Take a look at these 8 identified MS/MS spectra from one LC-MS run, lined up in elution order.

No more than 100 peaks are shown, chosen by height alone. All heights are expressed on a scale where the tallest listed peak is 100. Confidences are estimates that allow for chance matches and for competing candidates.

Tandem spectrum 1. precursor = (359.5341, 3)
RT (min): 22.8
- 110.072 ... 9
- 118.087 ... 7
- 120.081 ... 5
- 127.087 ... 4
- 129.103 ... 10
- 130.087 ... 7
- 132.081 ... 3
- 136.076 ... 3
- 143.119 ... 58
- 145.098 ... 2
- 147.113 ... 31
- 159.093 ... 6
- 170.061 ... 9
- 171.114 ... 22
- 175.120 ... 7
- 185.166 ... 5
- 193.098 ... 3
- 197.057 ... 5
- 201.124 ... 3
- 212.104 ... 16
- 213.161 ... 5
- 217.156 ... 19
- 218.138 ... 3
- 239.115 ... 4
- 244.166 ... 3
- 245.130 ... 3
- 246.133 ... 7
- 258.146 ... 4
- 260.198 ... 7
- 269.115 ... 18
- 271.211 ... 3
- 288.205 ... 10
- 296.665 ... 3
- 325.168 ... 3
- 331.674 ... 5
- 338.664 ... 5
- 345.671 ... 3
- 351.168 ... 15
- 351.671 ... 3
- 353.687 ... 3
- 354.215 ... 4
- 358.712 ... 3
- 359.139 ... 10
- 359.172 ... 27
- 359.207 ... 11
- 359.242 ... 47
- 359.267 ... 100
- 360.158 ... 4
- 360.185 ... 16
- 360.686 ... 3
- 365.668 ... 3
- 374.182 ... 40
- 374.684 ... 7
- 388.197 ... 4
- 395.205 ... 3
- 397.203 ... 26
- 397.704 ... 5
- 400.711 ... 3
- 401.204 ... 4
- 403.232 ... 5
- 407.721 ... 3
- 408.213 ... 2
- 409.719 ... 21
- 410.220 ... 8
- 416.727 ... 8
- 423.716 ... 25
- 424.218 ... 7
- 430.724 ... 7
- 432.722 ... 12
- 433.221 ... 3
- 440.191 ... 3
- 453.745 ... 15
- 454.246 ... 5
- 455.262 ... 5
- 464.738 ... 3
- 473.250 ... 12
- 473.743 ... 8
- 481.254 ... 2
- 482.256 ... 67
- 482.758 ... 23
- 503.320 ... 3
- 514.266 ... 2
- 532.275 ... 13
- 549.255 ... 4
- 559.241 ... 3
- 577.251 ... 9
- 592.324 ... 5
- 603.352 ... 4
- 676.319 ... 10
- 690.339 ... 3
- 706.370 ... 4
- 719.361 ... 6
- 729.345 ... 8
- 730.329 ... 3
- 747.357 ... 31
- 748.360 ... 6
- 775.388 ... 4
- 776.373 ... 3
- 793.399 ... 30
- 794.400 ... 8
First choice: LGISNHTHVV
Estimated confidence: 0.99
Cleavages seen: 9 of 9
Protein's organism: Homo sapiens
Identified fragments: 118.087 y1; 217.156 y2; 354.215 y3; 455.262 y4; 592.324 y5; 296.665 y5^2; 706.370 y6; 353.687 y6^2; 793.399 y7; 397.203 y7^2; 453.745 y8^2; 482.256 y9^2; 171.114 b2; 430.724 b8^2; 775.388 y7-H2O; 776.373 y7-NH3; 388.197 y7-H2O^2; 473.250 y9-H2O^2; 473.743 y9-NH3^2; 143.119 a2; 258.146 int GIS; 440.191 int SNHT; 110.072 immonium H; 397.704 y7^2 iso1; 454.246 y8^2 iso1; 482.758 y9^2 iso1; 794.400 y7 iso1

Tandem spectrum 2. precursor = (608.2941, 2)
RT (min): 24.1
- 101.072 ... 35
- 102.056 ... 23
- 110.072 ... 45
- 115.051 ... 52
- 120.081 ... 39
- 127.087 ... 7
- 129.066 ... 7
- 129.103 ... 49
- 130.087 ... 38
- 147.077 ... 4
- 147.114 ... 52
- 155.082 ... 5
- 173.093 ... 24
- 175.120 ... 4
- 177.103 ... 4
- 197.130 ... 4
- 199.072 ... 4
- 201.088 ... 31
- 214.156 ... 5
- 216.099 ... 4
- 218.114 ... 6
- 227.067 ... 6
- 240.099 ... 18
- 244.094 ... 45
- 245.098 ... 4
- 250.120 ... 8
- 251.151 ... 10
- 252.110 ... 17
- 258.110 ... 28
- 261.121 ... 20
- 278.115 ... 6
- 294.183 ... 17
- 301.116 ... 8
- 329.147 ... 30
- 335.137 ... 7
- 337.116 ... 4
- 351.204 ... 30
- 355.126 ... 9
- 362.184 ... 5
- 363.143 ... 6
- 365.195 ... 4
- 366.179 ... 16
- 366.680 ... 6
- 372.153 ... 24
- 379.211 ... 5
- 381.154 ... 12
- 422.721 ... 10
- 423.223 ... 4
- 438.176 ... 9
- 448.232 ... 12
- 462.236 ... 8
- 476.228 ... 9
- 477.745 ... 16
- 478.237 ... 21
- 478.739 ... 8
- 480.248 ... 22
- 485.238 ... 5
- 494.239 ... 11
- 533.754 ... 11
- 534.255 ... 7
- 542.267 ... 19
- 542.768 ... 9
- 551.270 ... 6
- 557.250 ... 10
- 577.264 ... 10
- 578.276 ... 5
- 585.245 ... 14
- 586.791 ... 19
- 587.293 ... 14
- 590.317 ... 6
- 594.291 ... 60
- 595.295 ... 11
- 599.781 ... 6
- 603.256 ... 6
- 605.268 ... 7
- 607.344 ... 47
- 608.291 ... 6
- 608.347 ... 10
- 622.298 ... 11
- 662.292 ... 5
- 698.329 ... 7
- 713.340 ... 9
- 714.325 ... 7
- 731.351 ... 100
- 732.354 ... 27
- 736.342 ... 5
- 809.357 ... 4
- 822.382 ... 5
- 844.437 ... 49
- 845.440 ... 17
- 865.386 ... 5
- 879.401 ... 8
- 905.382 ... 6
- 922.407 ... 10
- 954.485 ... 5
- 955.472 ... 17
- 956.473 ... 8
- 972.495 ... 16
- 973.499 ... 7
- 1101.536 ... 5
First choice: [Carbamyl]-AEQLHNEGFK
Estimated confidence: 0.99
Cleavages seen: 9 of 9
Protein's organism: Homo sapiens
Identified fragments: 147.114 y1; 294.183 y2; 351.204 y3; 480.248 y4; 594.291 y5; 731.351 y6; 366.179 y6^2; 844.437 y7; 422.721 y7^2; 972.495 y8; 1101.536 y9; 551.270 y9^2; 115.051 b1; 244.094 b2; 372.153 b3; 485.238 b4; 622.298 b5; 736.342 b6; 865.386 b7; 922.407 b8; 129.103 y1-H2O; 130.087 y1-NH3; 462.236 y4-H2O; 577.264 y5-NH3; 713.340 y6-H2O; 714.325 y6-NH3; 954.485 y8-H2O; 955.472 y8-NH3; 477.745 y8-H2O^2; 478.237 y8-NH3^2; 542.267 y9-H2O^2; 355.126 b3-NH3; 605.268 b5-NH3; 905.382 b8-NH3; 216.099 a2; 599.781 parent-NH3^2; 608.291 parent^2; 240.099 int EQ-H2O; 251.151 int LH; 252.110 int HN; 258.110 int EQ; 301.116 int NEG; 363.143 int HNE-H2O; 365.195 int LHN; 379.211 int QLH; 381.154 int HNE; 438.176 int HNEG; 494.239 int LHNE; 101.072 immonium Q; 102.056 immonium E; 110.072 immonium H; 120.081 immonium F; 245.098 b2 iso1; 366.680 y6^2 iso1; 423.223 y7^2 iso1; 478.739 y8-NH3^2 iso1; 542.768 y9-H2O^2 iso1; 595.295 y5 iso1; 732.354 y6 iso1; 845.440 y7 iso1; 956.473 y8-NH3 iso1; 973.499 y8 iso1

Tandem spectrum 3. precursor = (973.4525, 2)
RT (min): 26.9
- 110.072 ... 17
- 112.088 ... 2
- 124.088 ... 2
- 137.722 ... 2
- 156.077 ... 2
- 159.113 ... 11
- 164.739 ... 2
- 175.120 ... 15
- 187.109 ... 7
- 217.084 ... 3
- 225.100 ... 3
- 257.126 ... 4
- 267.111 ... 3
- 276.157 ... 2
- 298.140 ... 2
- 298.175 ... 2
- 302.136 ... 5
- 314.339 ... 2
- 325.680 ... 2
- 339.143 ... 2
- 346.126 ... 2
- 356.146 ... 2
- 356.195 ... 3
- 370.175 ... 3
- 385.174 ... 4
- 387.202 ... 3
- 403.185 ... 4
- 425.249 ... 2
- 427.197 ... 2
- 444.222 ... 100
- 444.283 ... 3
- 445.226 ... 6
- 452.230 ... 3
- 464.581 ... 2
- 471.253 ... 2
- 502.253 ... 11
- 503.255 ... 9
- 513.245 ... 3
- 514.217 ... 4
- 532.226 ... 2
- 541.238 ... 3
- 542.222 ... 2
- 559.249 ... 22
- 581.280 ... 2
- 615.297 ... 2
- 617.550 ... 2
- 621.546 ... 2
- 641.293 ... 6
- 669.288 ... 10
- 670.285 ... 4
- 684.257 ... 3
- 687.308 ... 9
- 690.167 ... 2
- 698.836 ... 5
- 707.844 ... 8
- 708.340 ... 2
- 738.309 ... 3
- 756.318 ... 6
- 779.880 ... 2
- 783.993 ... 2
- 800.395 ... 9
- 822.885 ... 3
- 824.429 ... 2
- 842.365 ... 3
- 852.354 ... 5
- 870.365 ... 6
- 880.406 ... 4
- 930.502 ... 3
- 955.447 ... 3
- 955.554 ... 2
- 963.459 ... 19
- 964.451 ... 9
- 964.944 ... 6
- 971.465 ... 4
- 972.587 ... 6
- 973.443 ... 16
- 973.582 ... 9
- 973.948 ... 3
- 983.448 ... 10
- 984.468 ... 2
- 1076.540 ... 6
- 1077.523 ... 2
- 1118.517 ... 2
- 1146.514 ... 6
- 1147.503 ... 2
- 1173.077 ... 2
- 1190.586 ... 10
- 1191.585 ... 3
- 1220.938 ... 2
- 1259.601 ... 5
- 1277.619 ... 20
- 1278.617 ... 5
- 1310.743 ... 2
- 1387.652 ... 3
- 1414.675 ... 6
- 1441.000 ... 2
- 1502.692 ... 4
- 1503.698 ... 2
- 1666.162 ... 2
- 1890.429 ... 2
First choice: SVDTEHSNIYLQN[Deamidated]GPDR
Estimated confidence: 0.99
Cleavages seen: 14 of 16
Protein's organism: Homo sapiens
Identified fragments: 175.120 y1; 387.202 y3; 444.222 y4; 559.249 y5; 687.308 y6; 800.395 y7; 963.459 y8; 1076.540 y9; 1190.586 y10; 1277.619 y11; 1414.675 y12; 707.844 y12^2; 822.885 y14^2; 880.406 y15^2; 187.109 b2; 302.136 b3; 403.185 b4; 532.226 b5; 669.288 b6; 756.318 b7; 870.365 b8; 983.448 b9; 1146.514 b10; 1259.601 b11; 1387.652 b12; 1502.692 b13; 370.175 y3-NH3; 427.197 y4-NH3; 541.238 y5-H2O; 542.222 y5-NH3; 698.836 y12-H2O^2; 385.174 b4-H2O; 514.217 b5-H2O; 738.309 b7-H2O; 852.354 b8-H2O; 159.113 a2; 641.293 a6; 842.365 a8; 955.447 a9; 1118.517 a10; 217.084 int DT; 225.100 int HS; 267.111 int EH; 339.143 int HSN; 346.126 int DTE; 452.230 int HSNI; 110.072 immonium H; 112.088 immonium R-NH3; 445.226 y4 iso1; 670.285 b6 iso1; 708.340 y12^2 iso1; 1191.585 y10 iso1; 1278.617 y11 iso1; 1503.698 b13 iso1

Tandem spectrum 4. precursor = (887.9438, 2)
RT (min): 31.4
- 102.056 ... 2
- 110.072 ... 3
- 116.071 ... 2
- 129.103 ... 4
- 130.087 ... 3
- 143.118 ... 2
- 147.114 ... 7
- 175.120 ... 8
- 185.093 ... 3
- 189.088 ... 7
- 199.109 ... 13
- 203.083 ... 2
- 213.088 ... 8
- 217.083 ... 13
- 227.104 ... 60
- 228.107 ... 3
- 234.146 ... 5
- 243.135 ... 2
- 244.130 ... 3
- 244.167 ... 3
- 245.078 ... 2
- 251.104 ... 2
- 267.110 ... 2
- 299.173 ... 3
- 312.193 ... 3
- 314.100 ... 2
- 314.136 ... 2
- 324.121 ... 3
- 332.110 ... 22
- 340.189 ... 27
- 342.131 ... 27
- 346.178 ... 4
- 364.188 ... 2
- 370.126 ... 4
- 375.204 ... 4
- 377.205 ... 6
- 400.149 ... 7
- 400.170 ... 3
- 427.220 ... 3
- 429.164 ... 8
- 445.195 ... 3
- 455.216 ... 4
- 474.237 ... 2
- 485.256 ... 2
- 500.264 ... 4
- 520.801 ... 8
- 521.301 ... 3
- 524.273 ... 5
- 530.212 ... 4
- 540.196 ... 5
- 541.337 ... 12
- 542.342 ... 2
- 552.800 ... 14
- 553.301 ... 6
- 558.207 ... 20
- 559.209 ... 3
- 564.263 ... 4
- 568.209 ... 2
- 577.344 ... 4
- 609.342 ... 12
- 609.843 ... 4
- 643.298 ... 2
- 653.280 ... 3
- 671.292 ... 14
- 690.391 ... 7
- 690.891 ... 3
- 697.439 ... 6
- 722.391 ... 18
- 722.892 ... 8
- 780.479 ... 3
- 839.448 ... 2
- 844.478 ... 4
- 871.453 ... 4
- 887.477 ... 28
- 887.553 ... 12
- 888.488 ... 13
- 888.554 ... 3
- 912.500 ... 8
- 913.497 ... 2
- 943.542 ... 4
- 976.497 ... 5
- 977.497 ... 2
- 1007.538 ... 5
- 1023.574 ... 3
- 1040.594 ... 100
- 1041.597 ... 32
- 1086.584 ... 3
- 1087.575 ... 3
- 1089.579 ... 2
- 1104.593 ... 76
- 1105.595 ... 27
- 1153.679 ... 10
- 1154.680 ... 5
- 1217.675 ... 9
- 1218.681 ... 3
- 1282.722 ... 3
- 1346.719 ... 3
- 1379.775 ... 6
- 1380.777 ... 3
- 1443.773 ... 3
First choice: SEDPELPYM[Oxidation]RPPLSK
Estimated confidence: 0.99
Cleavages seen: 11 of 14
Protein's organism: Homo sapiens
Identified fragments: 147.114 y1; 234.146 y2; 541.337 y5; 697.439 y6; 844.478 y7; 1007.538 y8; 1104.593 y9; 552.800 y9^2; 1217.675 y10; 609.342 y10^2; 1346.719 y11; 1443.773 y12; 722.391 y12^2; 217.083 b2; 332.110 b3; 429.164 b4; 558.207 b5; 671.292 b6; 129.103 y1-H2O; 130.087 y1-NH3; 780.479 y7-CH4SO; 943.542 y8-CH4SO; 1040.594 y9-CH4SO; 1086.584 y9-H2O; 520.801 y9-CH4SO^2; 1153.679 y10-CH4SO; 577.344 y10-CH4SO^2; 1282.722 y11-CH4SO; 1379.775 y12-CH4SO; 690.391 y12-CH4SO^2; 314.100 b3-H2O; 540.196 b5-H2O; 653.280 b6-H2O; 189.088 a2; 530.212 a5; 643.298 a6; 324.121 int EDP-H2O; 340.189 int PEL; 342.131 int EDP; 455.216 int DPEL; 564.263 int PYM[Oxidation]R; 102.056 immonium E; 521.301 y9-CH4SO^2 iso1; 542.342 y5 iso1; 553.301 y9^2 iso1; 559.209 b5 iso1; 609.843 y10^2 iso1; 690.891 y12-CH4SO^2 iso1; 722.892 y12^2 iso1; 1041.597 y9-CH4SO iso1; 1105.595 y9 iso1; 1154.680 y10-CH4SO iso1; 1218.681 y10 iso1; 1380.777 y12-CH4SO iso1

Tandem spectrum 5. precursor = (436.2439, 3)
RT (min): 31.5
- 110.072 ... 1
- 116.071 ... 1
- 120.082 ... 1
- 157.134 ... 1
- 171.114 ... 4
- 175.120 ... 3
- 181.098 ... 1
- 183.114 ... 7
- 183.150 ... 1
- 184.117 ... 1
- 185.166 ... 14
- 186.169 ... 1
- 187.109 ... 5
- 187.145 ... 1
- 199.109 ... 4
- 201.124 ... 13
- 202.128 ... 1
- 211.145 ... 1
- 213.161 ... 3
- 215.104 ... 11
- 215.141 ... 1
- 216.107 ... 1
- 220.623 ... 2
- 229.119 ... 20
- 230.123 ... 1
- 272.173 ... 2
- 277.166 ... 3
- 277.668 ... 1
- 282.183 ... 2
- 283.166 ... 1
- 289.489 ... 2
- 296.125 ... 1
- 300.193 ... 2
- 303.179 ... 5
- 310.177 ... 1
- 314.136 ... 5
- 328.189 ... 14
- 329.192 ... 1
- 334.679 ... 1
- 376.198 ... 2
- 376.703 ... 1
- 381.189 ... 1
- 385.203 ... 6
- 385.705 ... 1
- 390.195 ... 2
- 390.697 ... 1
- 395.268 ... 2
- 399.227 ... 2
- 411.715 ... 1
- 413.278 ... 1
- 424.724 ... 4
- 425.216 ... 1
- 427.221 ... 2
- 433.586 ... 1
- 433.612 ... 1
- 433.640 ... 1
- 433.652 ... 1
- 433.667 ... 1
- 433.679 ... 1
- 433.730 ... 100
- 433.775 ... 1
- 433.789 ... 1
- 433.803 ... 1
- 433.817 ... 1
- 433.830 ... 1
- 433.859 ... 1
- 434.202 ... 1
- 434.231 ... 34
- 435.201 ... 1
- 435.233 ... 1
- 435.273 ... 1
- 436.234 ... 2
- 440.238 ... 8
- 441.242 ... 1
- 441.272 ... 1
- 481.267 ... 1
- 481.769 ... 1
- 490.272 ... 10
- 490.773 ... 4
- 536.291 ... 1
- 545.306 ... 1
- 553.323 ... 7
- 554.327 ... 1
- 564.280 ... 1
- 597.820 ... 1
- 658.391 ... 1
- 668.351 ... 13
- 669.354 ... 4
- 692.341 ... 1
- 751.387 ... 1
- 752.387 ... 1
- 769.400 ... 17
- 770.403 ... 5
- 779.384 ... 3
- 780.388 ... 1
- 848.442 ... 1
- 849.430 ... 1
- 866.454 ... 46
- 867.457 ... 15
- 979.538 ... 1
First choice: LDVIPTDIHQR
Estimated confidence: 0.99
Cleavages seen: 9 of 10
Protein's organism: Homo sapiens
Identified fragments: 175.120 y1; 303.179 y2; 440.238 y3; 220.623 y3^2; 553.323 y4; 277.166 y4^2; 668.351 y5; 334.679 y5^2; 769.400 y6; 385.203 y6^2; 866.454 y7; 433.730 y7^2; 979.538 y8; 490.272 y8^2; 229.119 b2; 328.189 b3; 441.272 b4; 751.387 y6-H2O; 376.198 y6-H2O^2; 848.442 y7-H2O; 849.430 y7-NH3; 424.724 y7-H2O^2; 425.216 y7-NH3^2; 481.267 y8-H2O^2; 310.177 b3-H2O; 201.124 a2; 300.193 a3; 413.278 a4; 171.114 int PT-CO; 181.098 int PT-H2O; 183.150 int IP-CO; 185.166 int VI-CO; 187.109 int DV-CO; 199.109 int PT; 211.145 int IP; 213.161 int VI; 215.104 int DV; 296.125 int PTD-H2O; 314.136 int PTD; 427.221 int IPTD; 564.280 int PTDIH; 692.341 int PTDIHQ; 110.072 immonium H; 186.169 int VI-CO iso1; 202.128 a2 iso1; 216.107 int DV iso1; 230.123 b2 iso1; 277.668 y4^2 iso1; 329.192 b3 iso1; 376.703 y6-H2O^2 iso1; 385.705 y6^2 iso1; 441.242 y3 iso1; 481.769 y8-H2O^2 iso1; 490.773 y8^2 iso1; 554.327 y4 iso1; 669.354 y5 iso1; 752.387 y6-H2O iso1; 770.403 y6 iso1; 867.457 y7 iso1

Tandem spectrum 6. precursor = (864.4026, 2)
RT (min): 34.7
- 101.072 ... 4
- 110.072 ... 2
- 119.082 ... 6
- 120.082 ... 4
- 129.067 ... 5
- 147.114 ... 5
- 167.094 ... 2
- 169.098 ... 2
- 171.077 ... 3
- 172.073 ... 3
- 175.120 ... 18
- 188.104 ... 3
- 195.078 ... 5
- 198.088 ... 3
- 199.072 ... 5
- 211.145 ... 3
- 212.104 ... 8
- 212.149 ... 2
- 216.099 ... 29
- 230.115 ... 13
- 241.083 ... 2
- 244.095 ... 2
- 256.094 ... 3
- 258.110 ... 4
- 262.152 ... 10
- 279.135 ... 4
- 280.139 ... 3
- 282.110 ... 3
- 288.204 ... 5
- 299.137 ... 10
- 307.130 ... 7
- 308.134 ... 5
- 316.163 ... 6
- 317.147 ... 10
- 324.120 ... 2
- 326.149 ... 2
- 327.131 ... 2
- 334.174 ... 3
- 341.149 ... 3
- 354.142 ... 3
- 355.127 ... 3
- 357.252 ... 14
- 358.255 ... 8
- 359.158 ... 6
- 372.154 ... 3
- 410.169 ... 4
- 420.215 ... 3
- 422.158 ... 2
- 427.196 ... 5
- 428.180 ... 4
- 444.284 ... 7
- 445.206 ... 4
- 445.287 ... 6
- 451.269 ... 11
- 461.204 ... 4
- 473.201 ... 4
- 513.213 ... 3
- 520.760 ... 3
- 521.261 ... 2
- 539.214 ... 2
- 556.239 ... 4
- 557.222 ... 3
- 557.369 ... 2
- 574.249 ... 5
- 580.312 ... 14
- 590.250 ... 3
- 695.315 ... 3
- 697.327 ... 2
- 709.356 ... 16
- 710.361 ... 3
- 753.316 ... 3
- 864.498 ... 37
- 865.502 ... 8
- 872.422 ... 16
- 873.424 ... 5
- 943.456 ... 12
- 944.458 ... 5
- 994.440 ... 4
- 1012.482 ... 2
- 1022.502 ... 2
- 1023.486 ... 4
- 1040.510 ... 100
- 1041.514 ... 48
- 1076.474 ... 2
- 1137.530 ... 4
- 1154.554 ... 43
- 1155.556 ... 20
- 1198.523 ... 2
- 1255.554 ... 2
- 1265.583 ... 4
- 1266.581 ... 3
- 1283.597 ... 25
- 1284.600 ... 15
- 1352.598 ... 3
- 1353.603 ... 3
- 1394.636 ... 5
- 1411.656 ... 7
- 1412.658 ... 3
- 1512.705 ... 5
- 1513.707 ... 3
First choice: TNTQENPAYEEYIR
Estimated confidence: 0.99
Cleavages seen: 12 of 13
Protein's organism: Homo sapiens
Identified fragments: 175.120 y1; 288.204 y2; 451.269 y3; 580.312 y4; 709.356 y5; 872.422 y6; 943.456 y7; 1040.510 y8; 520.760 y8^2; 1154.554 y9; 1283.597 y10; 1411.656 y11; 1512.705 y12; 216.099 b2; 317.147 b3; 445.206 b4; 574.249 b5; 1022.502 y8-H2O; 1023.486 y8-NH3; 1137.530 y9-NH3; 1265.583 y10-H2O; 1394.636 y11-NH3; 697.327 y11-H2O^2; 198.088 b2-H2O; 199.072 b2-NH3; 299.137 b3-H2O; 427.196 b4-H2O; 428.180 b4-NH3; 556.239 b5-H2O; 557.222 b5-NH3; 188.104 a2; 169.098 int PA; 212.104 int NP; 230.115 int TQ; 244.095 int EN; 258.110 int QE; 341.149 int ENP; 354.142 int QEN-H2O; 359.158 int TQE; 372.154 int QEN; 422.158 int YEE; 461.204 int PAYE; 473.201 int NTQE; 590.250 int PAYEE; 753.316 int PAYEEY; 101.072 immonium Q; 521.261 y8^2 iso1; 710.361 y5 iso1; 873.424 y6 iso1; 944.458 y7 iso1; 1041.514 y8 iso1; 1155.556 y9 iso1; 1266.581 y10-H2O iso1; 1284.600 y10 iso1; 1412.658 y11 iso1; 1513.707 y12 iso1

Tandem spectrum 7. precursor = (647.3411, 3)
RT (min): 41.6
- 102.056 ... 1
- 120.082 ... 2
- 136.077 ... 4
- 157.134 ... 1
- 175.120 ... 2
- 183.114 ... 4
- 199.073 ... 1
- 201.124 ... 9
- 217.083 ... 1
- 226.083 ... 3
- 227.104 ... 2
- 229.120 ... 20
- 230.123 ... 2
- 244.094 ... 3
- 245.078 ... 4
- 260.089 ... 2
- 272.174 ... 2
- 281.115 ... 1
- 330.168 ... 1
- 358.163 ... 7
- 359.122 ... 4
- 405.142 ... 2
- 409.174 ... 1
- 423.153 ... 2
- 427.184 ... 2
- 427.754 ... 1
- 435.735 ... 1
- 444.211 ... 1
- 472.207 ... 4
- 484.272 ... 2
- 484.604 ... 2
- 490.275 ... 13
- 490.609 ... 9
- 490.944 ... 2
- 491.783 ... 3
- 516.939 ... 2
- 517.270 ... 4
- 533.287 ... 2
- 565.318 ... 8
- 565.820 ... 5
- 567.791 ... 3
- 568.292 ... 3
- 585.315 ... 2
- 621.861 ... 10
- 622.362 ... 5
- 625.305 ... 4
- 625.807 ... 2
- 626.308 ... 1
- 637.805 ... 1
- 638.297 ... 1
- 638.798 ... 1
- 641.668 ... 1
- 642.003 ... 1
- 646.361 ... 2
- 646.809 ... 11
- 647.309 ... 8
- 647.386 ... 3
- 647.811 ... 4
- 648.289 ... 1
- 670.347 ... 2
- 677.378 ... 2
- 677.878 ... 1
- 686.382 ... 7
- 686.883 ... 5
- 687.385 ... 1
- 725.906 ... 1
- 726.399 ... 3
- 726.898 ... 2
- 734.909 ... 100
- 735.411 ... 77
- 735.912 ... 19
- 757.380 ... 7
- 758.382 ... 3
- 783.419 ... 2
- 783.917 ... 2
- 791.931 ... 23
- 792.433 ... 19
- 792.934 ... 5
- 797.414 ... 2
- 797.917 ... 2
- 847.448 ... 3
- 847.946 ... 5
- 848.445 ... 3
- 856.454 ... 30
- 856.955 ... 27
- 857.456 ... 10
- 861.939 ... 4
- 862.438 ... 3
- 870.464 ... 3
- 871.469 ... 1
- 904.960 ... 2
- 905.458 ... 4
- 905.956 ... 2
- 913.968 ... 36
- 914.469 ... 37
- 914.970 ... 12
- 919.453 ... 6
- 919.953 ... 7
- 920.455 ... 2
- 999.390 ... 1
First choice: IDENPELFQLRPAQNR
Estimated confidence: 0.99
Cleavages seen: 11 of 15
Protein's organism: Homo sapiens
Identified fragments: 175.120 y1; 585.315 y5; 427.754 y7^2; 491.783 y8^2; 565.318 y9^2; 621.861 y10^2; 686.382 y11^2; 734.909 y12^2; 791.931 y13^2; 856.454 y14^2; 913.968 y15^2; 229.120 b2; 358.163 b3; 472.207 b4; 677.378 y11-H2O^2; 725.906 y12-H2O^2; 726.399 y12-NH3^2; 783.419 y13-NH3^2; 847.448 y14-H2O^2; 847.946 y14-NH3^2; 904.960 y15-H2O^2; 905.458 y15-NH3^2; 201.124 a2; 330.168 a3; 444.211 a4; 641.668 parent-NH3^3; 217.083 int DE-CO; 226.083 int EN-H2O; 227.104 int PE; 244.094 int EN; 245.078 int DE; 359.122 int DEN; 102.056 immonium E; 120.082 immonium F; 230.123 b2 iso1; 565.820 y9^2 iso1; 622.362 y10^2 iso1; 642.003 parent-NH3^3 iso1; 677.878 y11-H2O^2 iso1; 686.883 y11^2 iso1; 687.385 y11^2 iso2; 726.898 y12-NH3^2 iso1; 735.411 y12^2 iso1; 735.912 y12^2 iso2; 783.917 y13-NH3^2 iso1; 792.433 y13^2 iso1; 792.934 y13^2 iso2; 848.445 y14-NH3^2 iso1; 856.955 y14^2 iso1; 857.456 y14^2 iso2; 905.956 y15-NH3^2 iso1; 914.469 y15^2 iso1; 914.970 y15^2 iso2

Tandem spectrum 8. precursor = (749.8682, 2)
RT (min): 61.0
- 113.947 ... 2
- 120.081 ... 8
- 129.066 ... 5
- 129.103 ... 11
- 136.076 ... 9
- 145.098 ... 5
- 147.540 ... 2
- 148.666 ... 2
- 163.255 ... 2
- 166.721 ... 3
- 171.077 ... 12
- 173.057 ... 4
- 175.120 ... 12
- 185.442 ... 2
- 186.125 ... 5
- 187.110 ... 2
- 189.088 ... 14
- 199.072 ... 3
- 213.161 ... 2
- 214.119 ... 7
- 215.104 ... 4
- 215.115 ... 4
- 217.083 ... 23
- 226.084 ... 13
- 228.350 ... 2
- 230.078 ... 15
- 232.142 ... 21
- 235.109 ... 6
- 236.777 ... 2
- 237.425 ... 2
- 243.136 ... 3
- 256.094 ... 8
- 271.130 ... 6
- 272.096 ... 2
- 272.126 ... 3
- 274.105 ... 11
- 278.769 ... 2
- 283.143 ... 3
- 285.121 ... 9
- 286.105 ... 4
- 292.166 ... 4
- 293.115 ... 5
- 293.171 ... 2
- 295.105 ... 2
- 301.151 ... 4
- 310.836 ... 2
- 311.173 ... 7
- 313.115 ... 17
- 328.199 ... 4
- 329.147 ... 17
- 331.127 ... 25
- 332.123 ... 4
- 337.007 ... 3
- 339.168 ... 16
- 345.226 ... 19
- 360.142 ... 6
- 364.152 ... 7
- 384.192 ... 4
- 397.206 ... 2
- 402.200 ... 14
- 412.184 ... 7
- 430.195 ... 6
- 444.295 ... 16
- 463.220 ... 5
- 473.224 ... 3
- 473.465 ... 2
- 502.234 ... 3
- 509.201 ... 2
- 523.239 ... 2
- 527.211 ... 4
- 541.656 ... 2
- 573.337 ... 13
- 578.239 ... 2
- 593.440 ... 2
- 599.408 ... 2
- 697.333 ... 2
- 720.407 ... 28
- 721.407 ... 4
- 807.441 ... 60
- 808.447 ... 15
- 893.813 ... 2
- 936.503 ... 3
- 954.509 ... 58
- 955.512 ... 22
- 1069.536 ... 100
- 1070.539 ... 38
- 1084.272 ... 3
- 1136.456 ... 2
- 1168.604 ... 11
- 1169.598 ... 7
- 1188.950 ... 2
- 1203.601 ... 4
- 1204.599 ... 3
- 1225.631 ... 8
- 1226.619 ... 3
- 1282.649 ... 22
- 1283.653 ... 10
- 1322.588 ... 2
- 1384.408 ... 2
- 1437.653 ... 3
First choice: TDGGVDFSFEVIGR
Estimated confidence: 0.99
Cleavages seen: 12 of 13
Identified fragments: 175.120 y1; 232.142 y2; 345.226 y3; 444.295 y4; 573.337 y5; 720.407 y6; 807.441 y7; 954.509 y8; 1069.536 y9; 1168.604 y10; 1225.631 y11; 1282.649 y12; 217.083 b2; 274.105 b3; 331.127 b4; 430.195 b5; 215.115 y2-NH3; 328.199 y3-NH3; 936.503 y8-H2O; 199.072 b2-H2O; 256.094 b3-H2O; 313.115 b4-H2O; 412.184 b5-H2O; 527.211 b6-H2O; 189.088 a2; 402.200 a5; 173.057 int DG; 187.110 int VD-CO; 213.161 int VI; 214.119 int GGV; 215.104 int VD; 230.078 int DGG; 235.109 int FS; 272.126 int GVD; 329.147 int DGGV; 364.152 int SFE; 463.220 int SFEV; 120.081 immonium F; 721.407 y6 iso1; 808.447 y7 iso1; 955.512 y8 iso1; 1070.539 y9 iso1; 1169.598 y10 iso1; 1283.653 y12 iso1

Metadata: Sample source (organism): Homo sapiens. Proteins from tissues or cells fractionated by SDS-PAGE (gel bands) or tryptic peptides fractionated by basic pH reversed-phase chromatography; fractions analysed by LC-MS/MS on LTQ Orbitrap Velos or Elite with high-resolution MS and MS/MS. Sample details: clinical group: histologically normal; time: adult; material: liver; extract: basic reversed-phase peptide fractionation; method: basic reversed-phase fractionation, LTQ Orbitrap Velos; fraction: 08. Fragmentation technique: HCD.